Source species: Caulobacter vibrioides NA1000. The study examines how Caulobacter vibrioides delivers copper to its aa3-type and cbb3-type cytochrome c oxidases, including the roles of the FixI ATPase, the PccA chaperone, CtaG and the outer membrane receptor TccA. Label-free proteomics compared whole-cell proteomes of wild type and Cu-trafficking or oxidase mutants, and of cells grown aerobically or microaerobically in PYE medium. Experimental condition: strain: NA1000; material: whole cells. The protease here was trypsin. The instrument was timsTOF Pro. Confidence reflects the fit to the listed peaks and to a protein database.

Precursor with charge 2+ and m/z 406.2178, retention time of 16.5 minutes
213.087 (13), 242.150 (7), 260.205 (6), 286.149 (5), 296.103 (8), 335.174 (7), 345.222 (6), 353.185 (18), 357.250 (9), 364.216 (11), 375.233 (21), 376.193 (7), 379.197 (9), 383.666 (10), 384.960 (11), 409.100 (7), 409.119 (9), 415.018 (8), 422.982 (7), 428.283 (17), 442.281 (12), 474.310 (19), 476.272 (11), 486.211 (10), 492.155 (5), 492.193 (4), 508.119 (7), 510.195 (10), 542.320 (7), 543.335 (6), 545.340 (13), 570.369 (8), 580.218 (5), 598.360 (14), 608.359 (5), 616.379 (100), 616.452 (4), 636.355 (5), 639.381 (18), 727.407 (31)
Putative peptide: GDPNAPLK
How sure: 90%
PTMs: none
Mass error: -3.1 ppm
Bonds covered: 4 of 7
Neutral mass: 810.421 Da
Fragment assignments:
- 639.381: y_6
- 428.283: y_4
- 357.250: y_3
- 542.320: y_5